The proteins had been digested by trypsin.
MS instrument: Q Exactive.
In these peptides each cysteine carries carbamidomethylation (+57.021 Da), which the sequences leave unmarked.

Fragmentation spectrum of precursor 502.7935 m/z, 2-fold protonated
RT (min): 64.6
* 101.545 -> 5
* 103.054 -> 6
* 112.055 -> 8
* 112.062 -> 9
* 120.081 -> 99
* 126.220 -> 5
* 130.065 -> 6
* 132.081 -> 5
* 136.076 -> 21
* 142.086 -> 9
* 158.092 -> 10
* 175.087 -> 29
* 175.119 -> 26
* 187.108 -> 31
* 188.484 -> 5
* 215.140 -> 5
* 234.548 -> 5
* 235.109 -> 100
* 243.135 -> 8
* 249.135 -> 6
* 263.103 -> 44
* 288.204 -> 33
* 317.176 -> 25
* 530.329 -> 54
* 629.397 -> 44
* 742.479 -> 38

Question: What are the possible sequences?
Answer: DFLVLELR 98%

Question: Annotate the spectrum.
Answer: 120.08 is imm. F, 158.09 is y(1)-NH3, 175.12 is y(1), 215.14 is int. LE-CO, 235.11 is a(2), 243.14 is int. LE, 263.10 is b(2), 288.20 is y(2), 530.33 is y(4), 629.40 is y(5), 742.48 is y(6)

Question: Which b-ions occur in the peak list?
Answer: b2.